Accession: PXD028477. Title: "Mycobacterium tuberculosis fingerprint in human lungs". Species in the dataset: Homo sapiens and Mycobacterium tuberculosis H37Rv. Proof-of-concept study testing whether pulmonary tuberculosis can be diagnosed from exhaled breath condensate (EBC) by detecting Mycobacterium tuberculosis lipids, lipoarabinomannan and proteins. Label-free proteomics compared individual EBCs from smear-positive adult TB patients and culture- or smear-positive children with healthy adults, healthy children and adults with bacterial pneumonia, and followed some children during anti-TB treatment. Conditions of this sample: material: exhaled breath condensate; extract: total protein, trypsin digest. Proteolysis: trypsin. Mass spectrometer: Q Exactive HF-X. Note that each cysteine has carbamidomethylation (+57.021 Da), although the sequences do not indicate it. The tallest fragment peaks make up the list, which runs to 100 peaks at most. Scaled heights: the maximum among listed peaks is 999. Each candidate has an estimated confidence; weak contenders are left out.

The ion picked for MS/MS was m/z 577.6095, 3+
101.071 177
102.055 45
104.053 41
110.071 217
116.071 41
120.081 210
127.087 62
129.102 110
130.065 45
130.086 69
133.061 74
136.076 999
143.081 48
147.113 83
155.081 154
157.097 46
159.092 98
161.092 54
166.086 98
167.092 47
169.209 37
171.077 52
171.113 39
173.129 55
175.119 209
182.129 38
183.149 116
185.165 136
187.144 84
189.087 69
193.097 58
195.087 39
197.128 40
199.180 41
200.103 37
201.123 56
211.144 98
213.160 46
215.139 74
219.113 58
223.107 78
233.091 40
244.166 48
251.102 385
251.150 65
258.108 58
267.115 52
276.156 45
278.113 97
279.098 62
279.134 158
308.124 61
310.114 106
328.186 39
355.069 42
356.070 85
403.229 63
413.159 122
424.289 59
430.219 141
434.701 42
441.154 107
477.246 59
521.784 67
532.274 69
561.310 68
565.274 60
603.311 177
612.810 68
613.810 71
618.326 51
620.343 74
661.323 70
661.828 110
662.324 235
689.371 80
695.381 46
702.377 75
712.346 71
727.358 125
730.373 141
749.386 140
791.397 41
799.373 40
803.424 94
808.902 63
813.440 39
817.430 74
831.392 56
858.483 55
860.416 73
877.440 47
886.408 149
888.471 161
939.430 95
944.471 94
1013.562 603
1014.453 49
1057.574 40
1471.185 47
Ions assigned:
m/z 136.08: Imm-Y
m/z 1013.56: y_9
m/z 110.07: Imm-H
m/z 175.12: y_1
m/z 603.31: y_5
m/z 727.36: y_13^2
m/z 441.15: int. MDGH
m/z 310.11: int. DGH
m/z 278.11: b_3
m/z 803.42: y_7
m/z 702.38: y_6
m/z 532.27: y_4
m/z 403.23: y_3
m/z 102.06: Imm-E
m/z 104.05: Imm-M
Proposed sequence: GGYMDGHPLTVAEVER
How sure: very strong, 99%
Mods: none | Theoretical neutral mass: 1729.8094 Da | Bond coverage: 8 of 15 | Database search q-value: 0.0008 | Protein: Large ribosomal subunit protein uL10 (rplJ, P9WHE7) | Residues: 107-122 | Protein's organism: Mycobacterium tuberculosis | Stretches of unproven order: G1-Y3, M4-H7, P8-L9, V14-E15